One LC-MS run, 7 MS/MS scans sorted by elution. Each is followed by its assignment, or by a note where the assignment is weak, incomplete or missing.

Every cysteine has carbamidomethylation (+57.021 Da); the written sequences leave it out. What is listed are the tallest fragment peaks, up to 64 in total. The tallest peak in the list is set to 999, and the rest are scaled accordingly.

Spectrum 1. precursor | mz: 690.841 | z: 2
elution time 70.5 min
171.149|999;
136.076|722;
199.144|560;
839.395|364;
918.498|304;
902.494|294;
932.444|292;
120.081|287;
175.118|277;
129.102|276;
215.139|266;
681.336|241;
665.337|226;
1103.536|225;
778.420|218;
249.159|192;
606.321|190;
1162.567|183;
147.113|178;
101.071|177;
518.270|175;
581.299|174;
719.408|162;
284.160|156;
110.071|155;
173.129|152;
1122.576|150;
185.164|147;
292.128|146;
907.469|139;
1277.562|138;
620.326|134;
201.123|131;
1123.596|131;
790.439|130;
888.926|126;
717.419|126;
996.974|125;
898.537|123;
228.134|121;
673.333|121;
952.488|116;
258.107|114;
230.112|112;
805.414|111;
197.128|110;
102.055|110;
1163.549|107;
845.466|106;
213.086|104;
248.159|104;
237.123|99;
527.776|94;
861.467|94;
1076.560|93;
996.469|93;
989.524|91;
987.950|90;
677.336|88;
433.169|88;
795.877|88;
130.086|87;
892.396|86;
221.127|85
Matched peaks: 147.11 is y1; 248.16 is y2; 717.42 is y7; 845.47 is y9; 902.49 is y10; 1122.58 is y12; 258.11 is b2; 129.10 is y1-H2O; 130.09 is y1-NH3; 101.07 is a1; 230.11 is a2; 681.34 is precursor-H2O(2+); 102.06 is Imm-E; 136.08 is Imm-Y
Top hit: QEGYGGAGIDALTK picked at isotope +1
Estimated probability: 0.75

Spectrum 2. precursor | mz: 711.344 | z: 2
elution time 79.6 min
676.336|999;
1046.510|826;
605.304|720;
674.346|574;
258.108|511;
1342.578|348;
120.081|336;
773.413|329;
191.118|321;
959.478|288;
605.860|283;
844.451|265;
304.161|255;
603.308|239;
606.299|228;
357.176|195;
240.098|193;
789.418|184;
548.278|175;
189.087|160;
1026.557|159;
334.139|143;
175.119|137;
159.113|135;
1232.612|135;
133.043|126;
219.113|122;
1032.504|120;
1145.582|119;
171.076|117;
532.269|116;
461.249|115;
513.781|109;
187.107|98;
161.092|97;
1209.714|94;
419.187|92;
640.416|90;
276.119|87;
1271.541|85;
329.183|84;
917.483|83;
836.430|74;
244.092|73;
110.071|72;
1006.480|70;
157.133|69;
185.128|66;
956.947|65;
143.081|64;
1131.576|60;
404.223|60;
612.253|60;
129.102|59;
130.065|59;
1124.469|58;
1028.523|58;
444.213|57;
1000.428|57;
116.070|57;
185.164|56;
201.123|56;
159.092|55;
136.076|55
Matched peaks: 175.12 is y1; 304.16 is y2; 419.19 is y3; 532.27 is y4; 603.31 is y5; 674.35 is y6; 773.41 is y7; 844.45 is y8; 959.48 is y9; 1046.51 is y10; 1145.58 is y11; 1232.61 is y12; 189.09 is b2; 276.12 is b3; 171.08 is b2-H2O; 258.11 is b3-H2O; 357.18 is b4-H2O; 444.21 is b5-H2O; 161.09 is a2; 143.08 is int AA; 157.13 is int AL-CO; 159.11 is int SV-CO; 185.13 is int AL; 187.11 is int SV
Top hit: STSVSDAVAALDER picked at isotope +1
Estimated probability: 0.90

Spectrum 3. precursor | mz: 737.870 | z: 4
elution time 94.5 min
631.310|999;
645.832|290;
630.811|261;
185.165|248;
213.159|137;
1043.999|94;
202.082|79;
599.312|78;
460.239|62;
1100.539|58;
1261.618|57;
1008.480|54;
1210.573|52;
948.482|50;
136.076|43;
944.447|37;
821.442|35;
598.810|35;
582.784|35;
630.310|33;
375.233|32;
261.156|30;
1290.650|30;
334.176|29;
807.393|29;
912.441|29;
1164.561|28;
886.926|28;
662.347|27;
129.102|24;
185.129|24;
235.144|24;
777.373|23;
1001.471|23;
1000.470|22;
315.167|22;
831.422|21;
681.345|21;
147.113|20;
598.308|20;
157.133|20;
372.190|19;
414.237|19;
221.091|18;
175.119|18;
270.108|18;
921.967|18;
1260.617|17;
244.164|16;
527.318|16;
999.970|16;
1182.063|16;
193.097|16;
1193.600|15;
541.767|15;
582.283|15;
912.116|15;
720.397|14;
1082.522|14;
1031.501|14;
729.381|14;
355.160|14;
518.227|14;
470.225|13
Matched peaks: 175.12 is y1; 375.23 is y3; 662.35 is y6; 777.37 is y7; 1082.52 is y10; 541.77 is y10(2+); 598.31 is y11(2+); 886.93 is y15(2+); 944.45 is y16(2+); 1008.48 is y17(2+); 1044.00 is y18(2+); 1100.54 is y19(2+); 1182.06 is y20(2+); 1210.57 is y21(2+); 807.39 is y21(3+); 912.12 is y24(3+); 213.16 is b2; 414.24 is b4; 527.32 is b5; 1193.60 is b21(2+); 999.97 is y17-NH3(2+); 729.38 is b7-H2O; 185.17 is a2; 315.17 is int SNL; 334.18 is int LGY; 372.19 is int SNLG; 136.08 is Imm-Y; 598.81 is y11(2+) isotope; 599.31 is y11(2+) 2nd isotope; 1000.47 is y17-NH3(2+) isotope
Top hit: IVSNLGYLAQDYEERLPAHDTADSIR picked at isotope +2
Estimated probability: 0.99

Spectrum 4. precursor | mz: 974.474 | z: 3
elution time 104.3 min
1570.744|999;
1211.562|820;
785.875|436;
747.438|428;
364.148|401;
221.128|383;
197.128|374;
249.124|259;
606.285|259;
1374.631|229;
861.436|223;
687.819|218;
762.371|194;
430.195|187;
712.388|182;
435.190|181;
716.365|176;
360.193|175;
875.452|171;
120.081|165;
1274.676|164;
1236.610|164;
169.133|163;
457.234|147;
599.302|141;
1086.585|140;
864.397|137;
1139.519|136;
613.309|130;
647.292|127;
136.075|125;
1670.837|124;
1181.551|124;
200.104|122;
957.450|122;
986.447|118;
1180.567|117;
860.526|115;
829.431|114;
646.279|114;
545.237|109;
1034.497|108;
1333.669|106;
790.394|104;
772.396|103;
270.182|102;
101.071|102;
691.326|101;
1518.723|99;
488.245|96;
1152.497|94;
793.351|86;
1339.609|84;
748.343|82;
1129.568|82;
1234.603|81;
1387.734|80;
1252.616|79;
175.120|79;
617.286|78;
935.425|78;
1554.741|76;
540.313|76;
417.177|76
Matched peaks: 613.31 is y5; 986.45 is y8; 1211.56 is y10; 606.29 is y10(2+); 1374.63 is y11; 687.82 is y11(2+); 1570.74 is y13; 785.88 is y13(2+); 249.12 is b2; 364.15 is b3; 435.19 is b4; 1234.60 is y22-H2O(2+); 417.18 is b4-H2O; 545.24 is b5-H2O; 646.28 is b6-H2O; 793.35 is b7-H2O; 864.40 is b8-H2O; 935.43 is b9-H2O; 1333.67 is b13-NH3; 221.13 is a2; 169.13 is int VP-CO; 197.13 is int VP; 200.10 is int AQ; 270.18 is int GLV; 360.19 is int PVY; 101.07 is Imm-Q; 120.08 is Imm-F; 136.08 is Imm-Y
Top hit: TFDAQTFAAQGLVPVYPQCNVSQNHK picked at isotope +1
Estimated probability: 0.85
Other possibilities: TFDAQTFAAQ[Deamidated]GLVPVYPQCNVSQNHK, probability 0.05
A deamidated peptide is hard to tell from a heavier isotope of the unmodified one.

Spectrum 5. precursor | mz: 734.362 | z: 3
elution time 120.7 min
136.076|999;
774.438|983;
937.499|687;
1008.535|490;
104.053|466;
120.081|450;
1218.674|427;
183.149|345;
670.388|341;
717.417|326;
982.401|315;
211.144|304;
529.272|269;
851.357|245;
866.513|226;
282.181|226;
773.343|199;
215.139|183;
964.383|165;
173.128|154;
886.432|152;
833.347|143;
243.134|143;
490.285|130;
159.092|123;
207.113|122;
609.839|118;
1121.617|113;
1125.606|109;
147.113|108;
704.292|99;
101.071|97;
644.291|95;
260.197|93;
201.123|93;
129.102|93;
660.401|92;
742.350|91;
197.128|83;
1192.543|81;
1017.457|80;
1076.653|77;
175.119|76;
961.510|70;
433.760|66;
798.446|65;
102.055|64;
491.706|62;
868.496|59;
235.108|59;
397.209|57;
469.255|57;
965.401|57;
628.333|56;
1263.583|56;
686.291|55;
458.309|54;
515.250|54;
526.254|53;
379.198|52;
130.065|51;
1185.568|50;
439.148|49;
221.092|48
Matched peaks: 147.11 is y1; 260.20 is y2; 490.29 is y4; 660.40 is y6; 717.42 is y7; 774.44 is y8; 937.50 is y9; 469.26 is y9(2+); 1008.54 is y10; 1121.62 is y11; 1218.67 is y12; 609.84 is y12(2+); 243.13 is b2; 704.29 is b6; 851.36 is b7; 982.40 is b8; 1192.54 is b10; 1263.58 is b11; 129.10 is y1-H2O; 397.21 is b4-H2O; 526.25 is b5-H2O; 686.29 is b6-H2O; 833.35 is b7-H2O; 964.38 is b8-H2O; 102.06 is a1; 215.14 is a2; 183.15 is int PL-CO; 207.11 is int AY-CO; 211.14 is int PL; 221.09 is int YG; 235.11 is int AY; 282.18 is int PLA; 439.15 is int CFM; 104.05 is Imm-M; 120.08 is Imm-F; 136.08 is Imm-Y
Top hit: ELATECFMPLAYGGGITELK picked at isotope +1
Estimated probability: 0.99

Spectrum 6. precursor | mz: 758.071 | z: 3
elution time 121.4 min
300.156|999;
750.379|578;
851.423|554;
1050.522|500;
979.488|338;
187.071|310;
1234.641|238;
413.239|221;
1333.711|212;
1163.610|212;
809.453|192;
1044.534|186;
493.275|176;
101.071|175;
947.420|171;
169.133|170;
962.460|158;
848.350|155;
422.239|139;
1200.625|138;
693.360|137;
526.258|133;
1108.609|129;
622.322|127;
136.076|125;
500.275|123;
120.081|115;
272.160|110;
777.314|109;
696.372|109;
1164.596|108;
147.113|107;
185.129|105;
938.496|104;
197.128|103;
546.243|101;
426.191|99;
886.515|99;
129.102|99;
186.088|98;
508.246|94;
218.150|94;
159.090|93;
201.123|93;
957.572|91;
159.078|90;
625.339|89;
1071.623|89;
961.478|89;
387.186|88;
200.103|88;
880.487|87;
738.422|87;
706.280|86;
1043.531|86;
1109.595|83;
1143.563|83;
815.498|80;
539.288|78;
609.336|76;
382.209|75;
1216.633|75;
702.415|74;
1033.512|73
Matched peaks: 147.11 is y1; 218.15 is y2; 422.24 is y4; 493.28 is y5; 622.32 is y6; 693.36 is y7; 750.38 is y8; 851.42 is y9; 979.49 is y10; 1050.52 is y11; 1163.61 is y12; 1234.64 is y13; 1333.71 is y14; 187.07 is b2; 300.16 is b3; 413.24 is b4; 500.28 is b5; 938.50 is b11; 1108.61 is b13; 129.10 is y1-H2O; 201.12 is y2-NH3; 961.48 is y10-H2O; 962.46 is y10-NH3; 1216.63 is y13-H2O; 539.29 is b6-H2O; 159.08 is a2; 272.16 is a3; 185.13 is int AI; 186.09 is int AGG; 200.10 is int AQ; 382.21 is int PAGGV; 101.07 is Imm-Q; 120.08 is Imm-F
Top hit: DAILSGPAGGVVALAQTGAEAGFAK picked at isotope +1
Estimated probability: 0.99

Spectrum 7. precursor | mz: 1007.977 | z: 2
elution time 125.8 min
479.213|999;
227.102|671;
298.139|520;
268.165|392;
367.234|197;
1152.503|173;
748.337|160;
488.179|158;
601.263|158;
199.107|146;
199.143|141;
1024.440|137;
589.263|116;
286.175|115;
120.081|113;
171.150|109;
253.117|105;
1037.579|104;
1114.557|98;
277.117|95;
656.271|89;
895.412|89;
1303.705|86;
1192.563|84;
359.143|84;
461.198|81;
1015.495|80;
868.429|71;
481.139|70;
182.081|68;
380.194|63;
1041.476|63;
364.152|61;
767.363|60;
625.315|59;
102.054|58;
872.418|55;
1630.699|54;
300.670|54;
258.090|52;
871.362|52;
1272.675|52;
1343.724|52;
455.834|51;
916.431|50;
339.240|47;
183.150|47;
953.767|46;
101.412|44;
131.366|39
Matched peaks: 182.08 is y1; 253.12 is y2; 479.21 is y4; 1630.70 is y13; 199.14 is b2; 286.18 is b3; 872.42 is b8; 364.15 is y3-H2O; 461.20 is y4-H2O; 589.26 is y5-H2O; 268.17 is b3-H2O; 367.23 is b4-H2O; 1114.56 is b10-H2O; 171.15 is a2; 199.11 is int PE-CO; 227.10 is int PE; 258.09 is int PC; 277.12 is int FE; 298.14 is int PEA; 488.18 is int PCTE; 601.26 is int PCTEL; 102.05 is Imm-E; 120.08 is Imm-F
Top hit: VVSVPCTELFFEQPEAY
Estimated probability: 0.90

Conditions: Proteins were digested with trypsin. Instrument and fragmentation method: Orbitrap Exploris 480, HCD.